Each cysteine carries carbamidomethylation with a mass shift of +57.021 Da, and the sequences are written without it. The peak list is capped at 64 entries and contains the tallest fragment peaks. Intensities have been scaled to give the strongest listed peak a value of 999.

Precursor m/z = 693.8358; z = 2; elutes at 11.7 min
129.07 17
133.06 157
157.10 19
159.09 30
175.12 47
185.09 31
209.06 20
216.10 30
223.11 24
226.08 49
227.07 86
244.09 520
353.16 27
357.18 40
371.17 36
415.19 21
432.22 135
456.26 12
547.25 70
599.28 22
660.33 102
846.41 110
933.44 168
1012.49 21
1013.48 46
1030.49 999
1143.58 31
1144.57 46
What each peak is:
175.12	y1 +R
432.22	y3 +QE
547.25	y4 +D
660.33	y5 +I
846.41	y6 +W
933.44	y7 +S
1030.49	y8 +P
1143.58	y9 +L
244.09	b2 +DQ
357.18	b3 +L
415.19	y3-17
1012.49	y8-18
226.08	b2-18
227.07	b2-17
216.10	a2
157.10	int PS-28
185.09	int PS
353.16	int PSW-18
371.17	int PSW
599.28	int PSWID
159.09	immonium W
Candidates, best first:
1. DQLPSWIDQER (prob. 0.99)
PTMs: none
Chemical formula: C60H91N17O21
Measured neutral mass: 1385.657 Da

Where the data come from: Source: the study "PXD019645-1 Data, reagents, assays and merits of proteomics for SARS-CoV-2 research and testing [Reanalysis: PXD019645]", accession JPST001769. Cell line proteomes, likely fractionated for deep coverage and in part stable isotope labelled; LC-MS/MS on Orbitrap Fusion Lumos; reprocessed with MaxQuant. Proteins were cut into peptides with trypsin. What were the spectra measured on? Orbitrap Fusion Lumos.